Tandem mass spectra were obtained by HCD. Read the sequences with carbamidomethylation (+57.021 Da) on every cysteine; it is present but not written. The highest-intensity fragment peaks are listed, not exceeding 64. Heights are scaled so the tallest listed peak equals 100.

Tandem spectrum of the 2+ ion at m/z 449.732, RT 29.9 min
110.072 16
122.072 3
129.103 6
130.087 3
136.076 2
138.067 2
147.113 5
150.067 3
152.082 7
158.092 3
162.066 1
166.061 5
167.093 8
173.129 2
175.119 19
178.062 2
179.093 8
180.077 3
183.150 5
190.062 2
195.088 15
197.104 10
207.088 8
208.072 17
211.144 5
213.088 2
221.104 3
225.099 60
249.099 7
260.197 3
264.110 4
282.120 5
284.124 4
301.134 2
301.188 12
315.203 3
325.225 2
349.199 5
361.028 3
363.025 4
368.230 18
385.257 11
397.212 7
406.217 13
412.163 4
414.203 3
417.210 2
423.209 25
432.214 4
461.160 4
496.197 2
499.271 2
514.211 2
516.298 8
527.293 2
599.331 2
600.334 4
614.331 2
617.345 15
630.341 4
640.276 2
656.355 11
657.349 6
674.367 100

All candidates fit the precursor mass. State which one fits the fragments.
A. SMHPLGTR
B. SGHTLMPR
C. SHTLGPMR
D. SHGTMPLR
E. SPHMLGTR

D. Ion types: b and y; matched: 2 for A, 5 for B, 4 for C, 9 for D and 2 for E.

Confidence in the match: 0.99
Explained peaks:
110.07  imm(H)
158.09  y1-NH3
167.09  int HG-CO
175.12  y1
183.15  int PL-CO
195.09  int HG
197.10  a2
207.09  b2-H2O
211.14  int PL
225.10  b2
264.11  b3-H2O
282.12  b3
368.23  y3-NH3
385.26  y3
397.21  y7-H2O^2
406.22  y7^2
496.20  b5-H2O
499.27  y4-NH3
514.21  b5
516.30  y4
599.33  y5-H2O
617.35  y5
656.36  y6-H2O
674.37  y6